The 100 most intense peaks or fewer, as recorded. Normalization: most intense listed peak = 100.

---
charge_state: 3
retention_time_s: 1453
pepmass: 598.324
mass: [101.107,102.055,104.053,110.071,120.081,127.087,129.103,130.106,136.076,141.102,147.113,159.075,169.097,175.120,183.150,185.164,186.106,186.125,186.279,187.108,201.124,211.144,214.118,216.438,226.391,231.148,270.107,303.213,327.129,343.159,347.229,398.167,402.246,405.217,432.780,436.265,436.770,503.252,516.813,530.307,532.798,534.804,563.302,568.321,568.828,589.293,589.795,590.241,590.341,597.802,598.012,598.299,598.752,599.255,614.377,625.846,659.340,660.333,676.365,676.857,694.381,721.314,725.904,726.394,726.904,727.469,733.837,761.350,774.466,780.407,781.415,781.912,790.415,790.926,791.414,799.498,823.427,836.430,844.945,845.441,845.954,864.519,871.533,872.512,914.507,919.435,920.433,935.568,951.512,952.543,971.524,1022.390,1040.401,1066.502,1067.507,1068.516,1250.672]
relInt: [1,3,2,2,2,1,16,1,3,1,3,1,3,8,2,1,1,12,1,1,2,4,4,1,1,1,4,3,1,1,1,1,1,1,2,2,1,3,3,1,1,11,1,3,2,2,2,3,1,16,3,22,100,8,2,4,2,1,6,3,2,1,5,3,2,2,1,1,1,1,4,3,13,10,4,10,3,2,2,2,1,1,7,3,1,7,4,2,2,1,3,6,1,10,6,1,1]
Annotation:
175.120  y1
303.213  y2
694.381  y5
823.427  y6
951.512  y7
532.798  y8++
568.321  y9++
1250.672  y10
625.846  y10++
676.365  y11++
725.904  y12++
790.415  y13++
214.118  b2
343.159  b3
781.415  y13-H2O++
186.125  a2
101.107  imm K
102.055  imm E
136.076  imm Y
568.828  y9++ 13C
781.912  y13-H2O++ 13C
Putative peptide: NVEVTN[Deamidated]ALKEYVEKR, probability 0.99
Molecular formula: C78H129N21O27; Explained intensity: 20%; Bond coverage: 11 of 14; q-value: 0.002; Residues whose order the peaks leave open: N1-V2, Y11-E13

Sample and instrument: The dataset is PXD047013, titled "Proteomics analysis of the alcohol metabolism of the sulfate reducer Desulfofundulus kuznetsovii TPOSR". Sample from Desulfofundulus sp. TPOSR. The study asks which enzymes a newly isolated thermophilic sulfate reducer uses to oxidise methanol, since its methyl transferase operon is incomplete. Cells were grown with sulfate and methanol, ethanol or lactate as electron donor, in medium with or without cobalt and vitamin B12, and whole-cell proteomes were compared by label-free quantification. The sample: strain: TPOSR (DSM 110707); genome: GCF_011393055.1; material: cells; treatment: lactate (20 mM) as electron donor; time: mid-exponential phase. Protease used: trypsin. How were the spectra acquired? On Orbitrap Exploris 480, using HCD.